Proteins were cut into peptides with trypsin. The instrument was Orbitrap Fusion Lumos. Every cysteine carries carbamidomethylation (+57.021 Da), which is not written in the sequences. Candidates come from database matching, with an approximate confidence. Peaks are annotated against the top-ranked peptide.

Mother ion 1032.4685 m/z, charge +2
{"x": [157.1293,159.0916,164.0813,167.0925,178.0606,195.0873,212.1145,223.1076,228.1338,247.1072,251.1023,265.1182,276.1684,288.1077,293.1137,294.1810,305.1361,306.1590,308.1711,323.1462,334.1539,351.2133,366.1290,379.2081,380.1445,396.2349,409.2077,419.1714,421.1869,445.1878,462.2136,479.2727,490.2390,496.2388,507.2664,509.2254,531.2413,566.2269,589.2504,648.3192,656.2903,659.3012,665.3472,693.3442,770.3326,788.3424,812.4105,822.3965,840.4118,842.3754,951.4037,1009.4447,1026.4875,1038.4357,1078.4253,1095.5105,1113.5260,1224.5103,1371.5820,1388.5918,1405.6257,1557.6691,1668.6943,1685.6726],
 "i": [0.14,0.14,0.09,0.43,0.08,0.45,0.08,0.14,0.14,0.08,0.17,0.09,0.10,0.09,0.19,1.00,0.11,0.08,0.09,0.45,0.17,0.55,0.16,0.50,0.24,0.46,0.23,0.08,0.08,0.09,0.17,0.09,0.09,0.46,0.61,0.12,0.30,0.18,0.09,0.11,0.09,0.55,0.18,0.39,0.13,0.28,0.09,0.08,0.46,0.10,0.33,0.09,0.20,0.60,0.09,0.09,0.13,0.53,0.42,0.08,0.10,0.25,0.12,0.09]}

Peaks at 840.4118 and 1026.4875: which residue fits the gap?
Here the gap is 186.0757, a match for tryptophan (W) with its residue mass of 186.0793.

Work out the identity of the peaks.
{"y(2)": 294.18, "y(3)": 409.21, "y(4)": 496.24, "y(5)": 659.30, "y(6)": 788.34, "y(7)": 951.40, "y(8)": 1038.44, "y(9)": 1224.51, "y(10)": 1371.58, "y(11)": 1557.67, "b(4)": 379.21, "b(5)": 507.27, "b(6)": 693.34, "b(7)": 840.41, "b(8)": 1026.49, "b(9)": 1113.53, "b(11)": 1405.63, "y(2)-H2O": 276.17, "y(6)-H2O": 770.33, "y(12)-NH3": 1668.69, "b(5)-NH3": 490.24, "b(7)-H2O": 822.40, "b(9)-H2O": 1095.51, "b(11)-NH3": 1388.59, "a(4)": 351.21, "a(5)": 479.27, "a(6)": 665.35, "int. GH-CO": 167.09, "int. GH": 195.09, "int. SY-CO": 223.11, "int. SY": 251.10, "int. YE-CO": 265.12, "int. YE": 293.11, "int. WF-CO": 306.16, "int. IGH": 308.17, "int. GHQ": 323.15, "int. WF": 334.15, "int. YSD": 366.13, "int. SYE": 380.14, "int. FWS": 421.19, "int. QWF": 462.21, "int. GHQW": 509.23, "imm W": 159.09}

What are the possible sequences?
AIGHQWFWSYEYSDFK (confidence 0.99)